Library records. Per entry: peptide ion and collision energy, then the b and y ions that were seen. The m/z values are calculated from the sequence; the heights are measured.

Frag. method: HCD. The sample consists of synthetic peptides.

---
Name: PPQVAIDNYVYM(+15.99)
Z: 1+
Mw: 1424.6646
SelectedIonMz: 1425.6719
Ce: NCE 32
mz: [323.171, 329.117, 422.240, 493.277, 606.361, 721.388, 835.431, 998.494, 1097.563, 1260.626]
int: [43, 7, 75, 100, 76, 89, 20, 45, 43, 10]
label: ["b3", "y2", "b4", "b5", "b6", "b7", "b8", "b9", "b10", "b11"]

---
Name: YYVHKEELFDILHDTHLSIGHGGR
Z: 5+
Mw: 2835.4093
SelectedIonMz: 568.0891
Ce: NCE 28
mz: [175.119, 213.614, 242.125, 289.162, 327.134, 345.521, 398.725, 426.221, 429.550, 467.244, 467.254, 475.224, 483.242, 504.939, 517.778, 531.766, 543.281, 563.287, 575.292, 592.304, 596.326, 629.999, 643.821, 662.814, 683.358, 691.356, 700.363, 716.027, 758.726, 796.442, 804.406, 804.412, 814.419]
int: [22, 17, 35, 38, 100, 41, 38, 63, 67, 47, 47, 15, 99, 68, 64, 33, 54, 42, 59, 97, 39, 29, 81, 61, 62, 17, 54, 20, 30, 27, 24, 24, 30]
label: ["y1", "y4²⁺", "y5²⁺", "y3", "b2", "y10³⁺", "y8²⁺", "y4", "y12³⁺", "y13³⁺", "y9²⁺", "b7²⁺", "y5", "y14³⁺", "y10²⁺", "b8²⁺", "y15³⁺", "b13³⁺", "y11²⁺", "y16³⁺", "y6", "y17³⁺", "y12²⁺", "b10²⁺", "y7", "b5", "y13²⁺", "y19³⁺", "y20³⁺", "y8", "b20³⁺", "y21³⁺", "y15²⁺"]

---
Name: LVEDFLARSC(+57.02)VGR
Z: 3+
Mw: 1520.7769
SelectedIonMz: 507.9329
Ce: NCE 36
mz: [175.119, 213.160, 403.208, 459.751, 533.285, 578.271, 590.798, 655.320, 704.854]
int: [34, 14, 5, 4, 62, 12, 25, 100, 38]
label: ["y1", "b2", "y7²⁺", "y8²⁺", "y9²⁺", "y5", "y10²⁺", "y11²⁺", "y12²⁺"]

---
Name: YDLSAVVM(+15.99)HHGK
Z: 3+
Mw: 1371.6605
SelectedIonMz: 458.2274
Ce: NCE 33
mz: [147.113, 204.134, 279.098, 341.193, 362.682, 412.216, 447.734, 478.252, 491.250, 547.792, 605.306, 625.287, 724.356, 823.424, 981.493]
int: [82, 45, 78, 28, 18, 34, 45, 40, 100, 26, 40, 54, 66, 19, 35]
label: ["y1", "y2", "b2", "y3", "y6²⁺", "y7²⁺", "y8²⁺", "y4", "y9²⁺", "y10²⁺", "y11²⁺", "y5", "y6", "y7", "y9"]

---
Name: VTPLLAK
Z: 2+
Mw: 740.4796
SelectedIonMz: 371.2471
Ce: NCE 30
mz: [147.113, 201.123, 218.150, 271.189, 321.713, 331.234, 444.318, 541.371, 642.419]
int: [17, 43, 28, 52, 1, 48, 26, 100, 12]
label: ["y1", "b2", "y2", "y5²⁺", "y6²⁺", "y3", "y4", "y5", "y6"]

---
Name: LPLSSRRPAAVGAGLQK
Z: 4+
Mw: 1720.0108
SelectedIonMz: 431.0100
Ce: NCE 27
mz: [147.113, 211.144, 223.142, 258.661, 275.171, 287.171, 350.545, 388.255, 402.575, 445.277, 466.604, 489.796, 498.292, 504.299, 516.314, 525.314, 525.642, 536.650, 573.336, 574.849, 603.359, 638.878, 654.393, 667.389, 672.404, 699.402, 723.931, 911.531]
int: [3, 1, 1, 1, 1, 1, 1, 1, 1, 3, 1, 1, 1, 11, 1, 2, 1, 100, 2, 1, 4, 1, 1, 10, 1, 1, 1, 1]
label: ["y1", "b2", "y4²⁺", "y5²⁺", "y2", "y6²⁺", "b10³⁺", "y3", "b12³⁺", "y4", "y14³⁺", "b9²⁺", "b5", "y15³⁺", "y5", "b10²⁺", "b16³⁺", "y16³⁺", "y6", "b11²⁺", "b12²⁺", "b13²⁺", "b6", "b14²⁺", "y7", "y14²⁺", "b15²⁺", "y10"]

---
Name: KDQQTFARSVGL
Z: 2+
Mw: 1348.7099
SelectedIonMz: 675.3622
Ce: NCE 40
mz: [132.102, 189.123, 244.129, 288.192, 372.188, 375.219, 375.224, 488.254, 500.246, 531.325, 531.770, 581.304, 601.294, 602.362, 609.815, 749.430, 819.400, 850.478, 975.501, 978.537, 1106.595, 1221.622]
int: [13, 22, 31, 3, 17, 5, 5, 9, 5, 23, 7, 4, 5, 41, 2, 57, 7, 100, 4, 51, 48, 60]
label: ["y1", "y2", "b2", "y3", "b3", "y7²⁺", "y4", "b8²⁺", "b4", "y5", "b9²⁺", "b10²⁺", "b5", "y6", "b11²⁺", "y7", "b7", "y8", "b8", "y9", "y10", "y11"]